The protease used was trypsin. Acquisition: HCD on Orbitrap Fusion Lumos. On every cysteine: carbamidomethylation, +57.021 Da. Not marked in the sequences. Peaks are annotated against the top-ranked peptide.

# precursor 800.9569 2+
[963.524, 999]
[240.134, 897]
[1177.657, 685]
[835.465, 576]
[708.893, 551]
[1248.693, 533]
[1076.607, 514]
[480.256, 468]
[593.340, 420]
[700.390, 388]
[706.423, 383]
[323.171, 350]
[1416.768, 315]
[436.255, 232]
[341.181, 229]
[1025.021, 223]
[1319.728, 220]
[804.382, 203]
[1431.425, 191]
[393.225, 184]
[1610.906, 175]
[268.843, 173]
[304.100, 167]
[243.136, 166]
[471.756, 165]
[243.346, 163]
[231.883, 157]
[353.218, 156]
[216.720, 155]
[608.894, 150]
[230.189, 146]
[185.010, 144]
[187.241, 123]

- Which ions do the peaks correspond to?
  y3 +AFR = 393.225 | y4 +S = 480.256 | y5 +L = 593.340 | y6 +I = 706.423 | y7 +E = 835.465 | y8 +Q = 963.524 | y9 +L = 1076.607 | y10 +T = 1177.657 | y11 +A = 1248.693 | y12 +A = 1319.728 | y13++ +P = 708.893 | b4 = 353.218 | int. APA = 240.134 | int. EI = 243.136 | int. PAAT = 341.181

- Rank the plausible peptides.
  IAPAATLQEILSAFR
Match confidence: very strong, 99%
Also possible: nothing close

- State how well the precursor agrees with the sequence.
  Using the theoretical m/z of 800.9565, one obtains an error of +0.5 ppm.

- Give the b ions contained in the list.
  b4.

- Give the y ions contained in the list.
  y3, y4, y5, y6, y7, y8, y9, y10, y11, y12 and y13.

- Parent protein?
  Sec39 domain-containing protein (CTHT_0065010, G0SG47, Chaetomium thermophilum), residues 671 to 685.